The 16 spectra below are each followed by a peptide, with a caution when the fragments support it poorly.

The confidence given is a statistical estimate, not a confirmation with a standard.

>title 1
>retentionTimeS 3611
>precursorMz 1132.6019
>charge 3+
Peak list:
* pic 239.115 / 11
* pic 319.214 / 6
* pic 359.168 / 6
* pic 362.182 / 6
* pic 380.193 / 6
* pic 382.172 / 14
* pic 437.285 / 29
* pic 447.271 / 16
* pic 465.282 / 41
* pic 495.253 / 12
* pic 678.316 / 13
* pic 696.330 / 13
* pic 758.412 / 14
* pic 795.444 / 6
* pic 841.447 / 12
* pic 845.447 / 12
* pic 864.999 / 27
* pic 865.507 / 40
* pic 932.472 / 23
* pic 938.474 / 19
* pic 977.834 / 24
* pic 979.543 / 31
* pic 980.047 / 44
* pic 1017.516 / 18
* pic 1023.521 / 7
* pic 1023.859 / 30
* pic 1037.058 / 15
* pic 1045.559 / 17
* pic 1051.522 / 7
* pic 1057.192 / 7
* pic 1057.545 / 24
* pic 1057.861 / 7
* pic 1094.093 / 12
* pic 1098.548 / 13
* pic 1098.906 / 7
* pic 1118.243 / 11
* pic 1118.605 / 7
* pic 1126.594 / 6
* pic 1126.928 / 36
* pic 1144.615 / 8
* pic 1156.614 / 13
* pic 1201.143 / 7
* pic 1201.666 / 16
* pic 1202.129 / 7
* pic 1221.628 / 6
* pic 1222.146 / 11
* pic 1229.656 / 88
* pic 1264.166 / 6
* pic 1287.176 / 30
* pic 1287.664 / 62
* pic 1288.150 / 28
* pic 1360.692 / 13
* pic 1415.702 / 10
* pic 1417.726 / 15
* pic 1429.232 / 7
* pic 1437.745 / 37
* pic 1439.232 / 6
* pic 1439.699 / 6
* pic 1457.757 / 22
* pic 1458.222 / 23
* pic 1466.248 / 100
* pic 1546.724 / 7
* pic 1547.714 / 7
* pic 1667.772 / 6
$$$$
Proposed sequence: no reliable match

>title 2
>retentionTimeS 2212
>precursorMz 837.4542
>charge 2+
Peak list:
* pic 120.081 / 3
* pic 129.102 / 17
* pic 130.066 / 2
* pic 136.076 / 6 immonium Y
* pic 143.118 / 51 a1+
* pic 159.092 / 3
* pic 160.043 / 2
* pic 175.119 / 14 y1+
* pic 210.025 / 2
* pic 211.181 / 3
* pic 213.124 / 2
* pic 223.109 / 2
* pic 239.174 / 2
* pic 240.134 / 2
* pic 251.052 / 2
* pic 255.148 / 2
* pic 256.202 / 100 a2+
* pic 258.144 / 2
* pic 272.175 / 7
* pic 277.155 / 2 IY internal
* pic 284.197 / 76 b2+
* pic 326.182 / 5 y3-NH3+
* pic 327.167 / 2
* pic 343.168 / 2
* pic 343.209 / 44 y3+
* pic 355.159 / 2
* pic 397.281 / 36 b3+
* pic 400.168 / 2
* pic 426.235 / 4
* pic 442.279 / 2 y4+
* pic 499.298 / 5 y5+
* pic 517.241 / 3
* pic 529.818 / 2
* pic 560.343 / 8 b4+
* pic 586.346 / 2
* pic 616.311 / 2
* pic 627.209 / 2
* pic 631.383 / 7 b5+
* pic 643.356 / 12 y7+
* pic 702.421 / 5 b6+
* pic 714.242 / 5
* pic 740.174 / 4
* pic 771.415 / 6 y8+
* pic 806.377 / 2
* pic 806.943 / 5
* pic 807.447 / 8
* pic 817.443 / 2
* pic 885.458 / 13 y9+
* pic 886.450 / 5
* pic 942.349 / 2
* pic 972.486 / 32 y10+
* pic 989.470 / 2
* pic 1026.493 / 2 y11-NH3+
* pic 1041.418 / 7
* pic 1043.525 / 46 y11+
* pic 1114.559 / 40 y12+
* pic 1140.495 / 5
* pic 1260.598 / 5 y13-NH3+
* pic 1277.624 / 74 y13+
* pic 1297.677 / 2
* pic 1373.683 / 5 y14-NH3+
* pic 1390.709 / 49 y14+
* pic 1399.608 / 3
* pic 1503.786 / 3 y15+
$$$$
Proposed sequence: (cam)-LLIYAASNQGSGVPAR
Est. probability: 85%

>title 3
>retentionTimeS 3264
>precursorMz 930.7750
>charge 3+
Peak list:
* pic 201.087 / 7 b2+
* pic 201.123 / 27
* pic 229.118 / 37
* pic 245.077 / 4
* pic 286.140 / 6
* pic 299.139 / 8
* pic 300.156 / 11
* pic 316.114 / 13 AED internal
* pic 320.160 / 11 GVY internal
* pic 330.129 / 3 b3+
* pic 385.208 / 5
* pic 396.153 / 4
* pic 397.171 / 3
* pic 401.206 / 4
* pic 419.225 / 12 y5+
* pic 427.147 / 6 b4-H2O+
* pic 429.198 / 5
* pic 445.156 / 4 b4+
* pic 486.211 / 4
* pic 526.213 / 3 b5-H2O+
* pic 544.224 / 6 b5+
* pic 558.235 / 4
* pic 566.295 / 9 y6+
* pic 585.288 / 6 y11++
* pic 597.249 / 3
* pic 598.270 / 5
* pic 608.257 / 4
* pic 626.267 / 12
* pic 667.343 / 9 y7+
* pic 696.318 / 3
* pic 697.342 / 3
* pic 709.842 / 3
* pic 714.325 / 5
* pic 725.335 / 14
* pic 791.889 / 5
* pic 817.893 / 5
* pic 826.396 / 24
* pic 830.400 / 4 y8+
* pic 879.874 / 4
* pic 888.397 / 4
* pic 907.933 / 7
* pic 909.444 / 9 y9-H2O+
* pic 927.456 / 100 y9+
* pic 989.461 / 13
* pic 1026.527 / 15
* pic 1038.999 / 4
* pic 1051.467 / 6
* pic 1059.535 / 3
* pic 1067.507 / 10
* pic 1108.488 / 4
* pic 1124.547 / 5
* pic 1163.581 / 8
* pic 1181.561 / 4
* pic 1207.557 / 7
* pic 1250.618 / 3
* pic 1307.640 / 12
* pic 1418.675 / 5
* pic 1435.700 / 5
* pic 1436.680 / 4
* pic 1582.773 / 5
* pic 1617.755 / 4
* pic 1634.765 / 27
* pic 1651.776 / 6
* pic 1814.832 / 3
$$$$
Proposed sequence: EAEDVGVYYC(cam)AHNLELPYTFGGGTK
Est. probability: 90%

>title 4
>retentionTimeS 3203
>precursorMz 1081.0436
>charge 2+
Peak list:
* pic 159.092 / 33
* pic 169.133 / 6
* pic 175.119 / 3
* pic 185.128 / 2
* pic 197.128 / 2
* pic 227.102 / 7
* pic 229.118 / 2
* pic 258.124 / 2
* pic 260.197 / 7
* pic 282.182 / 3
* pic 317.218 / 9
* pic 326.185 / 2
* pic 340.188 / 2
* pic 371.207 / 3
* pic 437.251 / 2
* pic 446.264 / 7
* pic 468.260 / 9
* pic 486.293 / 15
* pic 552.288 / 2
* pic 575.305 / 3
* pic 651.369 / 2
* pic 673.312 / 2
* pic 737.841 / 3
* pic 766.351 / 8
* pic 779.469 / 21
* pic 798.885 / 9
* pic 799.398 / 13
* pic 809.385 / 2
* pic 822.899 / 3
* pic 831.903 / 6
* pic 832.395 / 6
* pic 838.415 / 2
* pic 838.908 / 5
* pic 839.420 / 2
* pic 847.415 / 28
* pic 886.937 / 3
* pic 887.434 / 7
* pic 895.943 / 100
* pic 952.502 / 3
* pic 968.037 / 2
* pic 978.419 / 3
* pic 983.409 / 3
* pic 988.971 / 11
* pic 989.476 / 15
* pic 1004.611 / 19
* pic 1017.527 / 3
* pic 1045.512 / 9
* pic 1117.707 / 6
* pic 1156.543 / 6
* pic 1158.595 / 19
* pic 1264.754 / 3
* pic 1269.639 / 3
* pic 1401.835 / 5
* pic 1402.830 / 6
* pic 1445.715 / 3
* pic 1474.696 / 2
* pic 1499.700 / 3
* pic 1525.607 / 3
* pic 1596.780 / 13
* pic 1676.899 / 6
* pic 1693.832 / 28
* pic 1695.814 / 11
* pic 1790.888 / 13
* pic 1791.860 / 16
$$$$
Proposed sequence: no peptide assigned

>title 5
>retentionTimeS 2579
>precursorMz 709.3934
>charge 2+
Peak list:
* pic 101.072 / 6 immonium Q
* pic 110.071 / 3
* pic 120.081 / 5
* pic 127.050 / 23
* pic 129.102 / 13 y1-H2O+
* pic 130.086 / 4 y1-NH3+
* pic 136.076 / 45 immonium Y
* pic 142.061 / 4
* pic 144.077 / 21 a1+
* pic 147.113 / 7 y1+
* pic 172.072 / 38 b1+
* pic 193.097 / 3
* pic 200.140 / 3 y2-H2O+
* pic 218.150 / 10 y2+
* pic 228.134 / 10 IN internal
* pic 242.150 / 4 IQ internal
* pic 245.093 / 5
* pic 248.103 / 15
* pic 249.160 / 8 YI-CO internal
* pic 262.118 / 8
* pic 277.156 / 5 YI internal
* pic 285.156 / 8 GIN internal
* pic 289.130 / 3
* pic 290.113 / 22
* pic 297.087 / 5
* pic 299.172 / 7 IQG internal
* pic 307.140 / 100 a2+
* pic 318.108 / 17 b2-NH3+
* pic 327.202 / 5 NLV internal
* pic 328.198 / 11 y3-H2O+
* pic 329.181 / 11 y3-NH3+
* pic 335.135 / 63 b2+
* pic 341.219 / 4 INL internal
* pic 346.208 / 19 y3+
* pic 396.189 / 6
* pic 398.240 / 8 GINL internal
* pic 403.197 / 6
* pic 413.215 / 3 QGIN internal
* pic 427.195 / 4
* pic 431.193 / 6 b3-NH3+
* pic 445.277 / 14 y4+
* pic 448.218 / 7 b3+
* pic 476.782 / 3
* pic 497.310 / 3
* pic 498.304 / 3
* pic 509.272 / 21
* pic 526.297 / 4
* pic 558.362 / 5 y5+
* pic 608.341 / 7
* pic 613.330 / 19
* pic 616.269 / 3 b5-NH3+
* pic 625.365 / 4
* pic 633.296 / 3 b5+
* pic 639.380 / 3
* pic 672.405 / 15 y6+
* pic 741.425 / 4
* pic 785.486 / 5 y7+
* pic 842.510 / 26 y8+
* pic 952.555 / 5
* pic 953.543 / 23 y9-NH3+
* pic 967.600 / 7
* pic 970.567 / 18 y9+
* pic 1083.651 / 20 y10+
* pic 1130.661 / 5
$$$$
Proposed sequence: (cam)-NYIQGINLVQAK
Est. probability: 75%

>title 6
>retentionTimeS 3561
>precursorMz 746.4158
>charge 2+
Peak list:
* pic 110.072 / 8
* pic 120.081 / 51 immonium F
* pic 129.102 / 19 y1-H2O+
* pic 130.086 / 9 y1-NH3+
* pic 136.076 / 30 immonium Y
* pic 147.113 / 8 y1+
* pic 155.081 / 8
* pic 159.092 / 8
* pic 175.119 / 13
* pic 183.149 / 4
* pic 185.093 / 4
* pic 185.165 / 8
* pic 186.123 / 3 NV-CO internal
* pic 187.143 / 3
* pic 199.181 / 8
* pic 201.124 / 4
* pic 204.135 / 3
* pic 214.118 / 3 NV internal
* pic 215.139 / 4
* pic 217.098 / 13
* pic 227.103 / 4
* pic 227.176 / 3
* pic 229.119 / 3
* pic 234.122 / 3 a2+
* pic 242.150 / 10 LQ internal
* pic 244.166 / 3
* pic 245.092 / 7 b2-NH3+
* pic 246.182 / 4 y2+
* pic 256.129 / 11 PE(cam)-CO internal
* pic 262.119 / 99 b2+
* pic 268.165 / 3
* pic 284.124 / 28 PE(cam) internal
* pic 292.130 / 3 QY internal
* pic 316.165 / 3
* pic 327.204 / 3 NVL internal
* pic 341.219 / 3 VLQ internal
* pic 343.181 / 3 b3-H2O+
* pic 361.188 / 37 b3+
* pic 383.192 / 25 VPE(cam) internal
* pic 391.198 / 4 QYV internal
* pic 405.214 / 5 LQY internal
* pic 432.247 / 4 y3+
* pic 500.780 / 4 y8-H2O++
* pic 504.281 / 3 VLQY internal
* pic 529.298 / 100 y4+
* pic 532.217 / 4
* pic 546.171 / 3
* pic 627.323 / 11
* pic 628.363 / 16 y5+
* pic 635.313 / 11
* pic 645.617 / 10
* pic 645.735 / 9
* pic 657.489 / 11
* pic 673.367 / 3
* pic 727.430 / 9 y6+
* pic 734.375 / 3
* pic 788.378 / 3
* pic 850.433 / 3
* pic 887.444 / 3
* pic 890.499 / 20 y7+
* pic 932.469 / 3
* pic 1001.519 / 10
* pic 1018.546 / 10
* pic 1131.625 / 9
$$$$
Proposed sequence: FNVLQYVVPE(cam)VK
Est. probability: 90%

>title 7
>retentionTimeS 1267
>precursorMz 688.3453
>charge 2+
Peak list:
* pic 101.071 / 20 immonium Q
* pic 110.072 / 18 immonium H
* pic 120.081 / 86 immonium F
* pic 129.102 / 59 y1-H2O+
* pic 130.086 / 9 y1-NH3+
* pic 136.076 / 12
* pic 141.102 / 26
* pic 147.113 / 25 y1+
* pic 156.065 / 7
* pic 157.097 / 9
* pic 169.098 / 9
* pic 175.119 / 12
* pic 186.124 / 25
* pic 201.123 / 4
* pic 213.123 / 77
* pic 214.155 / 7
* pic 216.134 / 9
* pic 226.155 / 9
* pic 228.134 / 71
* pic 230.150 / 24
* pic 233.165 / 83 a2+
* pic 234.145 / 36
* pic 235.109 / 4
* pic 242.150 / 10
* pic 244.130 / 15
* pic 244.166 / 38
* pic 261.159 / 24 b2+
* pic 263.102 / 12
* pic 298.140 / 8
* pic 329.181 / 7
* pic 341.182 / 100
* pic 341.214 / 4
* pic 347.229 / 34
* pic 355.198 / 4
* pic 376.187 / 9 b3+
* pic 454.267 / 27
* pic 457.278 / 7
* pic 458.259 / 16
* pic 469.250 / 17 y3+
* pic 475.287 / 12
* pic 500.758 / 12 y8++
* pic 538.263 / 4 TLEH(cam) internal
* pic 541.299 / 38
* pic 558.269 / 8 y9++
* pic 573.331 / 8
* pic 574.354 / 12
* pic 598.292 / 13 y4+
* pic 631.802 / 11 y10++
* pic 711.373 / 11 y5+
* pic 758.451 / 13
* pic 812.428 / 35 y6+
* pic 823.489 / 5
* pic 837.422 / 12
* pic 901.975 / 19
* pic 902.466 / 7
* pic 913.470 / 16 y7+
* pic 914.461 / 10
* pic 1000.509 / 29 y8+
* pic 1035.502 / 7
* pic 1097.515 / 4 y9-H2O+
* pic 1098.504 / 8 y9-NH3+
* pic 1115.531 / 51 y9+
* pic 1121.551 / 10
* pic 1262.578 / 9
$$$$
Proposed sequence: LFDSTTLEH(cam)QK
Est. probability: 70%

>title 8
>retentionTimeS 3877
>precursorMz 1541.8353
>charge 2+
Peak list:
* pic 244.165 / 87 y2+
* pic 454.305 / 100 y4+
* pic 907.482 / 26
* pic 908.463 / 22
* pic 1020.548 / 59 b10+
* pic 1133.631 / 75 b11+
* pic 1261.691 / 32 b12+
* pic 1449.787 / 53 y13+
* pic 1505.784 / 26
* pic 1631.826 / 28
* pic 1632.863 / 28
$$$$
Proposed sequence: HGLANLTAELLQQGANPNLQTEEALPLPK selected as M+2
Est. probability: 60%

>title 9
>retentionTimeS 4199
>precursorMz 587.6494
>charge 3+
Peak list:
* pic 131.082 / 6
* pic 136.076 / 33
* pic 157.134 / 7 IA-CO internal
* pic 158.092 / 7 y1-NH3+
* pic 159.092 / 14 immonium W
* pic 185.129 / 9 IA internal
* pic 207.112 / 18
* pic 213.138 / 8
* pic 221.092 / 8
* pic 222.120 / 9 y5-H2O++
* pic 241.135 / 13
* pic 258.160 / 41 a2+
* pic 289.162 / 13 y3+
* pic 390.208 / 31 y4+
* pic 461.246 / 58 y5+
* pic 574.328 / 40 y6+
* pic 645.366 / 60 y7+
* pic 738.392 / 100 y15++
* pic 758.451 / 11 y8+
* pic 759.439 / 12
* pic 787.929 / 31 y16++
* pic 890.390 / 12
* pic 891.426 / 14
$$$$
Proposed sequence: WVGGPEIELIAIATGGR, carrying a sodium ion in place of a proton (+21.982 Da) at an undetermined site
Est. probability: 90%

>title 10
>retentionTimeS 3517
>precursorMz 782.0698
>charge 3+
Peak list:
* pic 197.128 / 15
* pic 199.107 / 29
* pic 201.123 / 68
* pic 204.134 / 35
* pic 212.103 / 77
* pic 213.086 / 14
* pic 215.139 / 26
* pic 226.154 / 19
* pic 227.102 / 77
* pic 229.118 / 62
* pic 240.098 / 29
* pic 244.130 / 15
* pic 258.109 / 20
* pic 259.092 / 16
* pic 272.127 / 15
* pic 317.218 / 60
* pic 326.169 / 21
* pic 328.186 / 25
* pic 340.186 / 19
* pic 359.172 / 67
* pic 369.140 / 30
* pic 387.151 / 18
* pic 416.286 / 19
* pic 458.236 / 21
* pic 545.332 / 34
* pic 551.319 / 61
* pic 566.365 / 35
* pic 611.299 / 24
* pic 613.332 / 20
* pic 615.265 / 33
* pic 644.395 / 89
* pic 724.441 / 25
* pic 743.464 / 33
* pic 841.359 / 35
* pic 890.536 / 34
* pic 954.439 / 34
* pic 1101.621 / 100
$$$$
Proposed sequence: none found

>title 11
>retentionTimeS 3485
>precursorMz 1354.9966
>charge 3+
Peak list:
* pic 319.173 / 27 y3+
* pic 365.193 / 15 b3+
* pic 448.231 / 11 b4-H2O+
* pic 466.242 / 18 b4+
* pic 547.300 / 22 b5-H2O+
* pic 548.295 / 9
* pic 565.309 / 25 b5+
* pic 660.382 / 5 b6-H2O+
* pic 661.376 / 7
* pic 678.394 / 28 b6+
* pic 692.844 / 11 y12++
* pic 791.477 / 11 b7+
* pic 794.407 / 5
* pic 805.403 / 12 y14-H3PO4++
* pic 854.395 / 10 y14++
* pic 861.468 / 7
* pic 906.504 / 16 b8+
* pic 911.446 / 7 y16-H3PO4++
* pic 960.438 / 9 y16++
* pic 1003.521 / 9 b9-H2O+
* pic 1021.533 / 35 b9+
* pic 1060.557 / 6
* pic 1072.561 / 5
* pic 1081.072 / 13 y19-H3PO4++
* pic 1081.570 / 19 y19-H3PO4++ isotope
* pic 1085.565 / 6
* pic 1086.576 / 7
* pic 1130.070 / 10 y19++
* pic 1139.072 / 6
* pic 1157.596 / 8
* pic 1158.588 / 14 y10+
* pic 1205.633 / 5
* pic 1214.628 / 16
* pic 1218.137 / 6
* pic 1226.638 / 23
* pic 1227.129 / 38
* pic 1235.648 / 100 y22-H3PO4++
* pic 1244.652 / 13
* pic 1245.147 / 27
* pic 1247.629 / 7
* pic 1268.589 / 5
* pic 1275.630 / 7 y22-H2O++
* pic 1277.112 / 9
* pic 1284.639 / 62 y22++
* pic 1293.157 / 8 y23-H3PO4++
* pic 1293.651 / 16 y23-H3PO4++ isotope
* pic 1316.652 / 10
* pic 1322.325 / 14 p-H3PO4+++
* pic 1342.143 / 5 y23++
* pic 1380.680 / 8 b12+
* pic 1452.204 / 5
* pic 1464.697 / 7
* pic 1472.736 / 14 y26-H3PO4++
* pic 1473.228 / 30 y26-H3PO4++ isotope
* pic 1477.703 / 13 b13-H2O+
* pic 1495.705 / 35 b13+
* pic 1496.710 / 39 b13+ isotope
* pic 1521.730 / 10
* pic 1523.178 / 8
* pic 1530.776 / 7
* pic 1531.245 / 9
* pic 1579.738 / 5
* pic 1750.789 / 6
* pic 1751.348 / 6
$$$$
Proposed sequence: INHTVILDDPFDDPPDLLIPDRS(ph)PEPTREQLDSGR
Est. probability: 55%

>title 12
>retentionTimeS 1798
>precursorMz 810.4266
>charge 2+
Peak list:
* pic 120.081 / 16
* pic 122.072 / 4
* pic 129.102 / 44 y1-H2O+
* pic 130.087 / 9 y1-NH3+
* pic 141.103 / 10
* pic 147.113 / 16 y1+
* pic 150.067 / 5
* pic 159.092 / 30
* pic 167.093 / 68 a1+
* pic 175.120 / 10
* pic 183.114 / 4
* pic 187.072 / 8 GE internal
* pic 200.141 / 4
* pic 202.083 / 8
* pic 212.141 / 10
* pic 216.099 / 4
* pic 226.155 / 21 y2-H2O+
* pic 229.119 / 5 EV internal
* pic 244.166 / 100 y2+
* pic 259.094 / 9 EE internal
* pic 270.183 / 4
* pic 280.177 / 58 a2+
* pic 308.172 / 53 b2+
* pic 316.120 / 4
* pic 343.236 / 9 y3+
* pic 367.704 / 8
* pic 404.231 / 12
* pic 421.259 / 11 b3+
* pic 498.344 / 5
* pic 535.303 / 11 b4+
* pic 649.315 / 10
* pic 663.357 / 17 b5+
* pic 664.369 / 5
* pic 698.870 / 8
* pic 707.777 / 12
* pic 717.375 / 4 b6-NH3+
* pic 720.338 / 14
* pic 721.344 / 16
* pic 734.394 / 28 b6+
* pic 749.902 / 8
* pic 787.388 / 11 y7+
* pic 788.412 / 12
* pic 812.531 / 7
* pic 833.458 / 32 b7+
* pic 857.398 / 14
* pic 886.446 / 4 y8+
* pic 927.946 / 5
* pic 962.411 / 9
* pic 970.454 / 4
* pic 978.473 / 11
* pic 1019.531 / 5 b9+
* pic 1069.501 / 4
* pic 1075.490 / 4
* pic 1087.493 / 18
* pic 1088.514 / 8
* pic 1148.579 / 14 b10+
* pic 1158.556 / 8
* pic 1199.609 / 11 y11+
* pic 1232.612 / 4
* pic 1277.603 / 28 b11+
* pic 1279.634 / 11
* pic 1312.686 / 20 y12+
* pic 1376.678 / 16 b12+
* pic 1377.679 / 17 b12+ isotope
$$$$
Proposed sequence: H(cam)LLNQAVGEEEVPK
Est. probability: 55%
Other possibilities: (cam)-HLLNQAVGEEEVPK 15%
Too few site-determining ions to place the modification firmly.

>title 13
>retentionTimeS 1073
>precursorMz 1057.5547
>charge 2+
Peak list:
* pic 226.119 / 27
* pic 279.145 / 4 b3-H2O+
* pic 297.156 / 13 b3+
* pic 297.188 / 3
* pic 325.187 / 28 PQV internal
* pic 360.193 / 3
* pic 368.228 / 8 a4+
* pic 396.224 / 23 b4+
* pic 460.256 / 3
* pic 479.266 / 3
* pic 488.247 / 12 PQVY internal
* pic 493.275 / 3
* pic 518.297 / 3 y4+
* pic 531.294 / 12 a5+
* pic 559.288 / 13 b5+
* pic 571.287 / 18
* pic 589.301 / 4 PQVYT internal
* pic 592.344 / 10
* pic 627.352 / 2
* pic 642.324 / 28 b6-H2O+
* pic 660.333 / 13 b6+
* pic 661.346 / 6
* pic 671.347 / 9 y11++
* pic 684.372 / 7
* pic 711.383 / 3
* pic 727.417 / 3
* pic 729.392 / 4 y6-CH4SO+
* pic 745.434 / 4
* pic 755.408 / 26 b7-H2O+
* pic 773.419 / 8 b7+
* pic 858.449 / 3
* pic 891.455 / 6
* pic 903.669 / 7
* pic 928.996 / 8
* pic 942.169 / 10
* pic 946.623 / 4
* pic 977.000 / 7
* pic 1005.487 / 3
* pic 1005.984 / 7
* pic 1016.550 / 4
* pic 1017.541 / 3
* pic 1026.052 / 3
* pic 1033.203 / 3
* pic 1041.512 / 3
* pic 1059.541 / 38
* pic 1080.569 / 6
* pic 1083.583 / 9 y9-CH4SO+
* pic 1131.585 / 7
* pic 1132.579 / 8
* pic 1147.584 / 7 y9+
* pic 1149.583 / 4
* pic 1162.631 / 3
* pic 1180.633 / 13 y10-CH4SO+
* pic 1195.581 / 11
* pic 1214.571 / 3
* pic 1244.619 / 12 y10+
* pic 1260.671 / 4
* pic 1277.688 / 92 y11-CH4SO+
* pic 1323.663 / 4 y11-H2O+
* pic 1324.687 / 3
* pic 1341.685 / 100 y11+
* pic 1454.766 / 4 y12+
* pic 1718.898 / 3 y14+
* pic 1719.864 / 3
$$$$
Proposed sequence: APQVYTIPPPKEQM(ox)AK(cam)DK
Est. probability: 20%
Other possibilities: APQVYTIPPPKEQM(ox)AKD(cam)K 10%
Too few site-determining ions to place the modification firmly.

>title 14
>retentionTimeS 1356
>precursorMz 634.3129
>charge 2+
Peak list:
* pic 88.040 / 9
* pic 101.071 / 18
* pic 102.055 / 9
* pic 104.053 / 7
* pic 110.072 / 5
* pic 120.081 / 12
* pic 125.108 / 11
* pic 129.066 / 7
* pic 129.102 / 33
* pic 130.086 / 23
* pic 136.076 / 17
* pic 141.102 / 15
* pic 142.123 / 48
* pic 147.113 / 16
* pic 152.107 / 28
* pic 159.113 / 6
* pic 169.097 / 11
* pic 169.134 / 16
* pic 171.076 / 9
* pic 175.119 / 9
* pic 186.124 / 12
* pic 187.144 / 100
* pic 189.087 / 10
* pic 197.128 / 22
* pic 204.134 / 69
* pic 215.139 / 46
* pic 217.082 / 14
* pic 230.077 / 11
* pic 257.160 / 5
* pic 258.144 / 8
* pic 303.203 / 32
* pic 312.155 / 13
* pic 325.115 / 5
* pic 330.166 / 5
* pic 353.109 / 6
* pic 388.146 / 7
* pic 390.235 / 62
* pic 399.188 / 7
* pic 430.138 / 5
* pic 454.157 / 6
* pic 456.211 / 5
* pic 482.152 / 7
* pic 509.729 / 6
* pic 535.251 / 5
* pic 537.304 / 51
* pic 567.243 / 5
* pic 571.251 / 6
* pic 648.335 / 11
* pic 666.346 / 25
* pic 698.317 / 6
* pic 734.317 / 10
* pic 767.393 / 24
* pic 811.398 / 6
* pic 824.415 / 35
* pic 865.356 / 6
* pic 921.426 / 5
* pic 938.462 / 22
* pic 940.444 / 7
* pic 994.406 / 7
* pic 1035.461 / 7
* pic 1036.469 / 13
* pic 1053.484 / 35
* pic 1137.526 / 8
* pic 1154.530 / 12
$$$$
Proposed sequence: no confident match

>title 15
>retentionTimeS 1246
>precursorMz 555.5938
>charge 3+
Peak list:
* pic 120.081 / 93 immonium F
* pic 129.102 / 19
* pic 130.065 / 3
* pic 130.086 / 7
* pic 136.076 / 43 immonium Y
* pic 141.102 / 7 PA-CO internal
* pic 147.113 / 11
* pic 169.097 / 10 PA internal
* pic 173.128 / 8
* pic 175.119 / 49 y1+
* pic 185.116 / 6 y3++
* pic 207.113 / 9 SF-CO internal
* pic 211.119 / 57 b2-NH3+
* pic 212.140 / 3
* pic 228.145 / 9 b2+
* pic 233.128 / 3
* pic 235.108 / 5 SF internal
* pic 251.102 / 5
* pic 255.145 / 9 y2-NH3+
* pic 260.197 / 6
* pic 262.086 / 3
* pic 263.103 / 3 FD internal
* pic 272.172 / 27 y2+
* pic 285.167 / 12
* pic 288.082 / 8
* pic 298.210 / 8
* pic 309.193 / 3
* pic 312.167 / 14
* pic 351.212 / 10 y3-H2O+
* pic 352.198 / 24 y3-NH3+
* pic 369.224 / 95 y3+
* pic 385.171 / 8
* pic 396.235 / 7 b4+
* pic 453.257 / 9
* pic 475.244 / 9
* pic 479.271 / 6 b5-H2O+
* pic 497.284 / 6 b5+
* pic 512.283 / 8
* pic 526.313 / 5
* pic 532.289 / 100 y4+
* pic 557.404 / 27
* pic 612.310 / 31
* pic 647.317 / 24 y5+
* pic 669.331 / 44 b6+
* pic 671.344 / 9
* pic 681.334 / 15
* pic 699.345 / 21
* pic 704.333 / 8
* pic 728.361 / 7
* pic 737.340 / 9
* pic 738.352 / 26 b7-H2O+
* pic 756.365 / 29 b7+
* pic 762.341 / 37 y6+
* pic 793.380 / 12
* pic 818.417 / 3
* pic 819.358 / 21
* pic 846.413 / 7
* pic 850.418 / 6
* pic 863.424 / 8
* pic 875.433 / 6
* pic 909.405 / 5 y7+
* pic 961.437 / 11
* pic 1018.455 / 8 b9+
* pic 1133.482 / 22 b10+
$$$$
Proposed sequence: ARPATD(cam)SFDDYPPR
Est. probability: 65%
Other possibilities: ARPATDSFD(cam)DYPPR 5%
Too few site-determining ions to place the modification firmly.

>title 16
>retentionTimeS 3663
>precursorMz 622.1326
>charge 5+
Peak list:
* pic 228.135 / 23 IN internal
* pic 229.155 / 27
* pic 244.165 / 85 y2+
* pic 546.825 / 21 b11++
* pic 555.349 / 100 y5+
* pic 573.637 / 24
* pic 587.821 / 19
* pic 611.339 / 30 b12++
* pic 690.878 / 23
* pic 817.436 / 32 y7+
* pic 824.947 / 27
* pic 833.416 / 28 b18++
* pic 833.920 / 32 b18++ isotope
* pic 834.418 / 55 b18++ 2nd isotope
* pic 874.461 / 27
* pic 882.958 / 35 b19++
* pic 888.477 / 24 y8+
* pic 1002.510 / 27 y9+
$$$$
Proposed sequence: APHLVGPHLGLETGN(deam)GGGVINLNAFDPTLPK
Est. probability: 90%

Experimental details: The sample was obtained from Homo sapiens. The sample: strain: HEK293T; material: cells; treatment: paclitaxel (mitotic arrest); time: mitosis; medium: DMEM with 10% fetal bovine serum; extract: anti-FLAG immunoprecipitation, in-gel digest. Proteins were cut into peptides with trypsin. The instrument was Q Exactive HF, and the fragmentation method was HCD.